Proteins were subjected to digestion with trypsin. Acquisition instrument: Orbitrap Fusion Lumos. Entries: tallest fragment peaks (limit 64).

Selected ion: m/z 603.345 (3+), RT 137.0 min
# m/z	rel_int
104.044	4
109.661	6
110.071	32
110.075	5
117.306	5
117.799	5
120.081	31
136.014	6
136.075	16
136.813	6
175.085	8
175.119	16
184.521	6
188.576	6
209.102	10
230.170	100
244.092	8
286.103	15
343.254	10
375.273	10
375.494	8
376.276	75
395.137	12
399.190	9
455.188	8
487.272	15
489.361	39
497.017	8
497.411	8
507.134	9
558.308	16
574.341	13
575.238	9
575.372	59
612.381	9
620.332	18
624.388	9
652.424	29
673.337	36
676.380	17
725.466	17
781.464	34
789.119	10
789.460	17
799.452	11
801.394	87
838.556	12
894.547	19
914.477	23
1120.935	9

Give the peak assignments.
y1 at 376.276, y2 at 489.361, y3 at 652.424, y4 at 781.464, y5 at 894.547, b3 at 487.272, b4 at 558.308, b5 at 673.337, b6 at 801.394, b7 at 914.477, internal-DQ at 244.092, imm. Y at 136.075, tag ion at 230.170

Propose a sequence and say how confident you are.
1. (tmt)-GAEADQIIEYLK(tmt), 0.99

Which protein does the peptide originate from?
tRNA-binding domain-containing protein (AIMP1, A0ABI7ZJ97), residues 24 to 35.

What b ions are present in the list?
b3, b4, b5, b6 and b7.